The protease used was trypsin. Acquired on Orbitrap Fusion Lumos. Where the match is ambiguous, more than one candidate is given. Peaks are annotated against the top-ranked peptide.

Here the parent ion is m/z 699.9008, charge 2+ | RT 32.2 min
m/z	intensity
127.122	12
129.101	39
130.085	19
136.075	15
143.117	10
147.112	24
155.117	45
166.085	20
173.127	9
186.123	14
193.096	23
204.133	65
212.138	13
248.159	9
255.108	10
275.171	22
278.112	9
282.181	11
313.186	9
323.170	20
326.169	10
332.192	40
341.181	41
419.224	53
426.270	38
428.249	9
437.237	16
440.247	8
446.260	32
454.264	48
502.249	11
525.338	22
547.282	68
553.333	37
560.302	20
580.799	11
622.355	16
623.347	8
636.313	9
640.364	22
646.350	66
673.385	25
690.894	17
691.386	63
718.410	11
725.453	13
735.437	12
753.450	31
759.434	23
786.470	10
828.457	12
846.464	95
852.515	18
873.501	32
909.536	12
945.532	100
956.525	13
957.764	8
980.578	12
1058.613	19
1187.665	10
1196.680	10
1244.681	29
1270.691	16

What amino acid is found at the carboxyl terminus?
Lysine, i.e. K.

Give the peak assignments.
* 147.112 = y1
* 204.133 = y2
* 275.171 = y3
* 332.192 = y4
* 419.224 = y5
* 547.282 = y7
* 646.350 = y8
* 759.434 = y9
* 846.464 = y10
* 945.532 = y11
* 1058.613 = y12
* 1187.665 = y13
* 1244.681 = y14
* 155.117 = b1
* 212.138 = b2
* 341.181 = b3
* 454.264 = b4
* 553.333 = b5
* 640.364 = b6
* 753.450 = b7
* 852.515 = b8
* 909.536 = b9
* 980.578 = b10
* 129.101 = y1-H2O
* 130.085 = y1-NH3
* 186.123 = y2-H2O
* 828.457 = y10-H2O
* 323.170 = b3-H2O
* 437.237 = b4-NH3
* 622.355 = b6-H2O
* 735.437 = b7-H2O
* 127.122 = a1
* 313.186 = a3
* 426.270 = a4
* 525.338 = a5
* 725.453 = a7
* 690.894 = precursor-H2O^2
* 691.386 = precursor-NH3^2

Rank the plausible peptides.
(+26)-KGEIVSIVGASGAGK - probable

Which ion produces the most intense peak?
For m/z 945.532, the assignment is y11: the last 11 residues (VSIVGASGAGK), charge 1+.

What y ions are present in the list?
y1, y2, y3, y4, y5, y7, y8, y9, y10, y11, y12, y13 and y14.

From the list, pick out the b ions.
b1, b2, b3, b4, b5, b6, b7, b8, b9 and b10.